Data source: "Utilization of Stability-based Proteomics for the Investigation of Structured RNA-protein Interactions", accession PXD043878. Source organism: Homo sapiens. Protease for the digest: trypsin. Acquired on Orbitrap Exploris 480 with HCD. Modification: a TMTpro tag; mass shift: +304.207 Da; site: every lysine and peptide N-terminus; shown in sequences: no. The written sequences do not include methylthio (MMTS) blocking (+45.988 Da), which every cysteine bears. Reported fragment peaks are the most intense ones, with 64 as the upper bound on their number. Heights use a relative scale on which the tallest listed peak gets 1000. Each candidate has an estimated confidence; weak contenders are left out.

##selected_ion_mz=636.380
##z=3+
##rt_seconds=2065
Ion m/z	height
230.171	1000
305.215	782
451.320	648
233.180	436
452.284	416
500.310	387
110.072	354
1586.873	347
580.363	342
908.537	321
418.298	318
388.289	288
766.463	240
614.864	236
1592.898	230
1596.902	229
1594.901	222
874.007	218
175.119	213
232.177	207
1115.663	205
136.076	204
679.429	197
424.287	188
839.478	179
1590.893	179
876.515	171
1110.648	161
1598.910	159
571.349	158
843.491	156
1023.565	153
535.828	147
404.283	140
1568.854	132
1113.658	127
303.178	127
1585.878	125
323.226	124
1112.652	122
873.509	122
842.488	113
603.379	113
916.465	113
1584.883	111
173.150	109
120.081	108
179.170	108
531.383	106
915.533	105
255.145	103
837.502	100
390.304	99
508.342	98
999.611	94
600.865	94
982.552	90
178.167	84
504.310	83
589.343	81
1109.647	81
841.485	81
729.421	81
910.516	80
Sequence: FKDAASVEK (prob. 0.99)
Mods: only the fixed ones
Molecular formula: C68[13C]21H146N14[15N]6O24
Calculated mass: 1906.1345 Da
Share of listed intensity explained: 35%
From protein: Heterogeneous nuclear ribonucleoprotein A/B (HNRNPAB, Q99729)
Species: Homo sapiens
Observed mass: 1906.118 Da
Order not fixed by the main ion series: none
Fragment ions: imm. F 120.081, tag ion 305.215, a1 424.287, y1 451.320, b1 452.284, b3++ 500.310, b4++ 535.828, b5++ 571.349, y2 580.363, b6++ 614.864, y3 679.429, y4 766.463, y5 837.502, y6 908.537, b3 999.611, y7 1023.565